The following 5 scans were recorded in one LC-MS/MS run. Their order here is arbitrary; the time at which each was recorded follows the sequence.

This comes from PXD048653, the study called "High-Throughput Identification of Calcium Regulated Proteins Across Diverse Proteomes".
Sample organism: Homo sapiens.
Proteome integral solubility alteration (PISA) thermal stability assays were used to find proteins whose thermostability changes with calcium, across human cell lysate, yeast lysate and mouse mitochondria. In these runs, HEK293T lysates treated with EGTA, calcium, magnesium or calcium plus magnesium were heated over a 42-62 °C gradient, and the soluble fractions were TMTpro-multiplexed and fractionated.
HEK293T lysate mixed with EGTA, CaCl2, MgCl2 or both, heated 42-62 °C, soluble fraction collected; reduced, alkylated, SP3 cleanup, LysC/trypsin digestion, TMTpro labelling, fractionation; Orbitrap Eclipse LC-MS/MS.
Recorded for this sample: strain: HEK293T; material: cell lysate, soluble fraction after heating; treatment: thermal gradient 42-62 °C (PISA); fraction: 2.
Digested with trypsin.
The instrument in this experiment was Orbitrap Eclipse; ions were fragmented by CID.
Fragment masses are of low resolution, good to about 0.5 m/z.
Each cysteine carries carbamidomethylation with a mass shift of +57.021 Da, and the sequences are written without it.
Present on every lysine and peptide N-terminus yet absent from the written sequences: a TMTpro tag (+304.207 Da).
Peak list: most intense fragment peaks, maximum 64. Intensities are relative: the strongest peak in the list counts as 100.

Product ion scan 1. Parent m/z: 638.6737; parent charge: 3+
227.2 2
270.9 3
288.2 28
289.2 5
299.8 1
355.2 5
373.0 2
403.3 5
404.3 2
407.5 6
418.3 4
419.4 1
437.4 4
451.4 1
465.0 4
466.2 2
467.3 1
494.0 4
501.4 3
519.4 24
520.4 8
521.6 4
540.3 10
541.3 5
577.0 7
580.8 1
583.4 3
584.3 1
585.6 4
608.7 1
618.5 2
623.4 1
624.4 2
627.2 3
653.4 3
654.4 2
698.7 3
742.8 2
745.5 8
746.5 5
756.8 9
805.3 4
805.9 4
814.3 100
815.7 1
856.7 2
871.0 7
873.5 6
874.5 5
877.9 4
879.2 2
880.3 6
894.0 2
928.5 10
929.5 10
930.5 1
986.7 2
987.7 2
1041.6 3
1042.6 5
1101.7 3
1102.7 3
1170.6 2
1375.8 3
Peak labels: 288.2 y_2 +IR | 403.3 y_3 +D | 540.3 y_4 +H | 270.9 y_4^2 | 653.4 y_5 +I | 407.5 y_6^2 +C | 928.5 y_7 +D | 465.0 y_7^2 | 1041.6 y_8 +L | 585.6 y_9^2 +Q | 418.3 b_1 +L | 519.4 b_2 +T | 745.5 b_4 +PE | 873.5 b_5 +Q | 986.7 b_6 +L | 1101.7 b_7 +D | 756.8 b_10^2 +CIH | 814.3 b_11^2 +D | 501.4 b_2-18 | 404.3 y_3 isotope | 419.4 b_1 isotope | 520.4 b_2 isotope | 541.3 y_4 isotope | 746.5 b_4 isotope
Peptide: LTPEQLDCIHDIR (0.99)
Eluted at 72.8 min

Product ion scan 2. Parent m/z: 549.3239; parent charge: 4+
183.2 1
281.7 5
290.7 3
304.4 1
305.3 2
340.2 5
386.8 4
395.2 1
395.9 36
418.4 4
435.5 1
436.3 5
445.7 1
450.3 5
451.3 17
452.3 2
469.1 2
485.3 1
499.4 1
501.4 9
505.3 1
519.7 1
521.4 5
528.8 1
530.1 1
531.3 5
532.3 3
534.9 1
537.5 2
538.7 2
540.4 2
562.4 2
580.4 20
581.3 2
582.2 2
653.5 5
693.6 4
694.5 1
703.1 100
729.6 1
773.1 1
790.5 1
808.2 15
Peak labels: 451.3 y_1 +K | 580.4 y_2 +E | 290.7 y_2^2 | 693.6 y_3 +L | 395.9 y_4^2 +P | 418.4 b_1 +I | 653.5 b_9^2 | 703.1 b_10^2 +V | 808.2 b_12^2 +PL | 531.3 b_2-18 | 521.4 a_2 | 452.3 y_1 isotope | 581.3 y_2 isotope | 694.5 y_3 isotope
Peptide: IMTSDSRPIVPLEK (0.99)
Eluted at 87.7 min

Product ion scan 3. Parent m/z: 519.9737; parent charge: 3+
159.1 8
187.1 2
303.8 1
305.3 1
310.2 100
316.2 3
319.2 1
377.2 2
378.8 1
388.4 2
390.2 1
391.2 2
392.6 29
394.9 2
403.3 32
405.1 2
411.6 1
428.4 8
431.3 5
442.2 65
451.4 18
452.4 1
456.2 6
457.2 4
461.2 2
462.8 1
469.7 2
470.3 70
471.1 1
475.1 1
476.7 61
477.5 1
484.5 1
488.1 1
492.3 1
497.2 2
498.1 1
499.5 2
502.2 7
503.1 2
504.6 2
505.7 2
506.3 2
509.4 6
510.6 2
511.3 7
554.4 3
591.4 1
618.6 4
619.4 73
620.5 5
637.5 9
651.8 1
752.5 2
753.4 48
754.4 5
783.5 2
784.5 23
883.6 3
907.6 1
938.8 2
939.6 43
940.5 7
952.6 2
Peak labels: 451.4 y_1 +K | 619.4 y_3 +PA | 310.2 y_3^2 | 403.3 y_4^2 +W | 952.6 y_5 +F | 476.7 y_5^2 | 509.4 b_2 +GF | 753.4 b_4 +PF | 939.6 b_5 +W | 470.3 b_5^2 | 554.4 b_7^2 +PA | 159.1 imm W | 452.4 y_1 isotope | 620.5 y_3 isotope | 754.4 b_4 isotope | 940.5 b_5 isotope
Peptide: GFPFWPAK (0.99)
Eluted at 137.5 min

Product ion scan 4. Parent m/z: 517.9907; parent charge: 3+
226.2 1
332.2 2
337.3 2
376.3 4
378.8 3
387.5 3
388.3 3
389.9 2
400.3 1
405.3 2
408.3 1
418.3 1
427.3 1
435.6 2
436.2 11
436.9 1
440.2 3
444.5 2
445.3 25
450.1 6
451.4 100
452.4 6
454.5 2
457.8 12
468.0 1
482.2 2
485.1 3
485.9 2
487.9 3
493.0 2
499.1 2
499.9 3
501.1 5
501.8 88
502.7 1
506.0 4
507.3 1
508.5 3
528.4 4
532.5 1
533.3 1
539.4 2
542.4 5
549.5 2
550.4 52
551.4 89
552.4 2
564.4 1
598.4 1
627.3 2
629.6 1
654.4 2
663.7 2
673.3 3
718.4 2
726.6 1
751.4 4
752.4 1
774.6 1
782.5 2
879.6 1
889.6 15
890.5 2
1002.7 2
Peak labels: 451.4 y_1 +K | 550.4 y_2 +V | 376.3 b_1 +A | 673.3 b_4 +PSL | 337.3 b_4^2 | 889.6 b_6 +TD | 501.8 b_7^2 +L | 551.4 b_8^2 +V | 487.9 y_6-18^2 | 378.8 b_5-18^2 | 436.2 b_6-18^2 | 493.0 b_7-18^2 | 445.3 a_2 or b_6^2 | 452.4 y_1 isotope | 890.5 b_6 isotope
Peptide: APSLTDLVK (0.99)
Eluted at 96.5 min

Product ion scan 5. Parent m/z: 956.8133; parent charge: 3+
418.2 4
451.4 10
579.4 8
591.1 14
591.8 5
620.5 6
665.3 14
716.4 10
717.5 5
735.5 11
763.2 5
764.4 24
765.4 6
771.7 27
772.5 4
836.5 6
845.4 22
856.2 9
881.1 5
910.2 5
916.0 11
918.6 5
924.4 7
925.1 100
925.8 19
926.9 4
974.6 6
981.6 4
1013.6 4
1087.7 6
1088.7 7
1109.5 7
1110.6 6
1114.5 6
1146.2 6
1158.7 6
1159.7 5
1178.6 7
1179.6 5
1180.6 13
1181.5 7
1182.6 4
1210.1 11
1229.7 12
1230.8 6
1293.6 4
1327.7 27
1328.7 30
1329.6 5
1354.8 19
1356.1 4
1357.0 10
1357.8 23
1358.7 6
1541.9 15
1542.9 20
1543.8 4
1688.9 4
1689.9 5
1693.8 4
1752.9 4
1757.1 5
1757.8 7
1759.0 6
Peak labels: 451.4 y_1 +K | 579.4 y_2 +Q | 716.4 y_3 +H | 974.6 y_5 +EE | 1087.7 y_6 +L | 1158.7 y_7 +A | 1229.7 y_8 +A | 1357.8 y_9 +Q | 1541.9 y_11 +PS | 771.7 y_11^2 | 1688.9 y_12 +F | 735.5 y_17^3 | 665.3 b_3 +ACE | 764.4 b_4 +V | 924.4 b_5 +C | 981.6 b_6 +G | 1109.5 b_7 +Q | 1180.6 b_8 +A | 591.1 b_8^2 | 1327.7 b_9 +F | 856.2 b_13^2 | 1693.8 b_13-17 | 845.4 y_4 or y_12^2 | 717.5 y_3 isotope | 765.4 b_4 isotope | 1110.6 b_7 isotope | 1159.7 y_7 isotope | 1181.5 b_8 isotope | 1230.8 y_8 isotope | 1358.7 y_9 isotope | 1689.9 y_12 isotope
Peptide: ACEVCGQAFPSQAALEEHQK (0.99)
Eluted at 62.7 min